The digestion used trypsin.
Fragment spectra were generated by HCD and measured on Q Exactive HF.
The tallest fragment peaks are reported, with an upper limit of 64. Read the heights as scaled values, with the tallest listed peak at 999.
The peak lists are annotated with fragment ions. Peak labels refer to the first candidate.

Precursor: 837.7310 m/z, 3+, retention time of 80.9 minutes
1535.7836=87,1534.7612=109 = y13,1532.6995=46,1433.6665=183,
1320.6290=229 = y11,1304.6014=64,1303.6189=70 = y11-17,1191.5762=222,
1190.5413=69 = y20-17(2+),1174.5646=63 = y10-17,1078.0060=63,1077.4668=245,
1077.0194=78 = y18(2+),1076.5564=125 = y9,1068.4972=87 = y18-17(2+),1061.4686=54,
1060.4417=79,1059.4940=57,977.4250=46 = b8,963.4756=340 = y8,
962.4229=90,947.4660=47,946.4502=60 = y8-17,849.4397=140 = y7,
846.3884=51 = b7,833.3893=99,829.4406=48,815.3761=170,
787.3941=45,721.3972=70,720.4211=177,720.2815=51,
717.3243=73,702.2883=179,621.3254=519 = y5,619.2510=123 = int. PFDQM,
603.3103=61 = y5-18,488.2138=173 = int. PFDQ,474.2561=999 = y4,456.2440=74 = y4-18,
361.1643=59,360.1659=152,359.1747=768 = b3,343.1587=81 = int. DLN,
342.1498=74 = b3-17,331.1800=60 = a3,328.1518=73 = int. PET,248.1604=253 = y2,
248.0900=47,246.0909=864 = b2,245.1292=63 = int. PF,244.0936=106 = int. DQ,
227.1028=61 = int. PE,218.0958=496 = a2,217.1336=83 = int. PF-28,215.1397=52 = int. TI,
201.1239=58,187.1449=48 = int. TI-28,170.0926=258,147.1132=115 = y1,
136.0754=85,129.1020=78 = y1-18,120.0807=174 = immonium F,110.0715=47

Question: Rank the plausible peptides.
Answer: NMIPFDQMTIEDLNEVFPETK (prob. 99%)

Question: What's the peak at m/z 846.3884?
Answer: m/z 846.3884 is b7: the first 7 residues (NMIPFDQ), charge 1+.

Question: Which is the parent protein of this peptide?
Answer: lysophospholipase (F2P81_010505, A0A6A4T323), residues 124 to 144; it is shared, with other genes numbering 2.

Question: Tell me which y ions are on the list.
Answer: y1, y2, y4, y5, y7, y8, y9, y11, y13 and y18.